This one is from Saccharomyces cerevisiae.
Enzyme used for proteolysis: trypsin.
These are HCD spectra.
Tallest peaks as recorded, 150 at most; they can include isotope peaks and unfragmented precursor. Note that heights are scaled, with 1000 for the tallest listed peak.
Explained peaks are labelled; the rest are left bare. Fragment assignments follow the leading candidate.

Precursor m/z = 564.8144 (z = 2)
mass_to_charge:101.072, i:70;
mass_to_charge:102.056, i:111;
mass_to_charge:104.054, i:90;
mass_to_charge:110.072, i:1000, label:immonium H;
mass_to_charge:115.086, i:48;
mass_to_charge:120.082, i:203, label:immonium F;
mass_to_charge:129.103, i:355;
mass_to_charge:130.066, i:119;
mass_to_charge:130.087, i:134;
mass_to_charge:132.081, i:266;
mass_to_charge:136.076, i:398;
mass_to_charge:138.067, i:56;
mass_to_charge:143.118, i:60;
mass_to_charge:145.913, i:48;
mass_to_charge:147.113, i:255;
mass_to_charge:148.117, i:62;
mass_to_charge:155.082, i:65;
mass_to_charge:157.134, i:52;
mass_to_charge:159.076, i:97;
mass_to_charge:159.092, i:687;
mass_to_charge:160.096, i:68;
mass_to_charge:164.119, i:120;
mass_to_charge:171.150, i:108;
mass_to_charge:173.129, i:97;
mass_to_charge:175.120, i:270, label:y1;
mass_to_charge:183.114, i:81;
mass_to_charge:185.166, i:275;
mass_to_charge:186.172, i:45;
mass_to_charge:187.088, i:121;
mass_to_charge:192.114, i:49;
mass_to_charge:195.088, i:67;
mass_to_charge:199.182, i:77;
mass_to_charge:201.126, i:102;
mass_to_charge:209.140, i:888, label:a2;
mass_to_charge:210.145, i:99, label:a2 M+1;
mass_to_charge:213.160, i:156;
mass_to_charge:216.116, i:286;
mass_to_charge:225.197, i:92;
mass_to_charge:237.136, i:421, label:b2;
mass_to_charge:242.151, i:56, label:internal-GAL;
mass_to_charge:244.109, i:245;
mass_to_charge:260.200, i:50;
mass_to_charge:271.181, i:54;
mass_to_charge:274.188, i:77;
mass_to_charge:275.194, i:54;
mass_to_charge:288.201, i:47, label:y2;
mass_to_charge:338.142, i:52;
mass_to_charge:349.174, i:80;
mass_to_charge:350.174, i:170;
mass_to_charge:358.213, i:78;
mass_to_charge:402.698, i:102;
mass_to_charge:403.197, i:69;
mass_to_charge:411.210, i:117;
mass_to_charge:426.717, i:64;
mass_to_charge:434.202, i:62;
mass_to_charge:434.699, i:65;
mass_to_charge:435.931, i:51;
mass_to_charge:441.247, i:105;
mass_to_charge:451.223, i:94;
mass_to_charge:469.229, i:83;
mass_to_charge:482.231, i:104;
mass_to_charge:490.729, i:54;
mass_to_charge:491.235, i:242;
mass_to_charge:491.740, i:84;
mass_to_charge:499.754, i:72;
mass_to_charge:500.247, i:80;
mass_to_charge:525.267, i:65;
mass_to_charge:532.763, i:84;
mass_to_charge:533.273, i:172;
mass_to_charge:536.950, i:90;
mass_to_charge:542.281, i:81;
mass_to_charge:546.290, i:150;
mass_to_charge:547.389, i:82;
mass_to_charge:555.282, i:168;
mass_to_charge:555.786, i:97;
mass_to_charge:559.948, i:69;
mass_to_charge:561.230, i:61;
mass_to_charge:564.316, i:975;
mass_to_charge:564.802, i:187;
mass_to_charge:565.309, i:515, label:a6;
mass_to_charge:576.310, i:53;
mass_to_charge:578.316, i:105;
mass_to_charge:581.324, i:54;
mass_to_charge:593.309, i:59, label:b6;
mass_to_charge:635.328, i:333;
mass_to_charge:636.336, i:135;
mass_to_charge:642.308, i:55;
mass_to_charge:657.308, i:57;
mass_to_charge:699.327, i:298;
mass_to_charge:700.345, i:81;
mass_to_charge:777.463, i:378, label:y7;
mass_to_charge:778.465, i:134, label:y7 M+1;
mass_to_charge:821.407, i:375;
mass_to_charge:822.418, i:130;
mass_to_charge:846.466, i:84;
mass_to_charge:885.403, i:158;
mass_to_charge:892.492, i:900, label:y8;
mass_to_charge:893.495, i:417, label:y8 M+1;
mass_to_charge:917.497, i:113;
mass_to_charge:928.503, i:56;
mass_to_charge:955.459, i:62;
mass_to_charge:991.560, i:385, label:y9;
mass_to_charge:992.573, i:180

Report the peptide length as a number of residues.
Residue count: 10.

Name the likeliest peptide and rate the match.
HVN[+0.9840]GALFTLR
Conf.: 99%

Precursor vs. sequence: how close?
Calc. m/z 564.8116, error +4.9 ppm.

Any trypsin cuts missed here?
There are none.

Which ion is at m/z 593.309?
For m/z 593.309, the assignment is b6: the first 6 residues (HVNGAL), charge 1+.